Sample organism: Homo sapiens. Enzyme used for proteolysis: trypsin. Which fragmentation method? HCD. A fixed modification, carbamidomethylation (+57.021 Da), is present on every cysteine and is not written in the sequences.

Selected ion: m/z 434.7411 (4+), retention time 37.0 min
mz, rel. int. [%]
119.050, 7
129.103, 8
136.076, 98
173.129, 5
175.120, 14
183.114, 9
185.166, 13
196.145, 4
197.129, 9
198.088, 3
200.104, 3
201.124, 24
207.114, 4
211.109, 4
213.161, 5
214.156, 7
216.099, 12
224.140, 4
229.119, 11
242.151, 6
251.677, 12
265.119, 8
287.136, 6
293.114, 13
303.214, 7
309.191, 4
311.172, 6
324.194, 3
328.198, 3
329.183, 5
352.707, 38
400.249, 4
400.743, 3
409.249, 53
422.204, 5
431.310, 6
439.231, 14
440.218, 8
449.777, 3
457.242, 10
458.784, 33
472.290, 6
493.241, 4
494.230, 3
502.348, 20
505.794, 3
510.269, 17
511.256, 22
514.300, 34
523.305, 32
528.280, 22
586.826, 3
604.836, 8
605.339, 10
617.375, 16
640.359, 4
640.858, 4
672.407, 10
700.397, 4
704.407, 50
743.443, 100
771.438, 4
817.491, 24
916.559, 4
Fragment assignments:
immonium Y 136.076
y7++ 409.249
y6 704.407
y6++ 352.707
y9-H2O++ 514.300
y8++ 458.784
y9++ 523.305
y7 817.491
int. IS 201.124
b5-NH3 511.256
b5 528.280
y4 502.348
b5-H2O 510.269
y5 617.375
y1 175.120
b4-H2O 439.231
int. VL-CO 185.166
int. YE 293.114
y4++ 251.677
int. SQ 216.099
int. EV 229.119
y10++ iso1 605.339
b4 457.242
int. IS-H2O 183.114
b4-NH3 440.218
y10++ 604.836
int. YE-CO 265.119
a2 214.156
y2 303.214
y3 431.310
int. SQA 287.136
b2 242.151
b3-H2O 311.172
int. VL 213.161
b3 329.183
int. IS-CO 173.129
y8 916.559
y5++ 309.191
y11++ iso1 640.858
b2-H2O 224.140
int. EV-H2O 211.109
y11++ 640.359
y8-H2O++ 449.777
int. SQ-H2O 198.088
int. QA 200.104
Proposed sequence: QISQAYEVLSDAKKR
Conf.: confident
PTMs: none
Elemental formula: C75H126N22O25
Mass error: +5.1 ppm
Matched intensity: 79%
Cleavages seen: 13 of 14
From protein: DnaJ homolog subfamily A member 1 (DNAJA1, P31689)
Protein positions: 47-61
Species: Homo sapiens
Observed mass: 1734.935 Da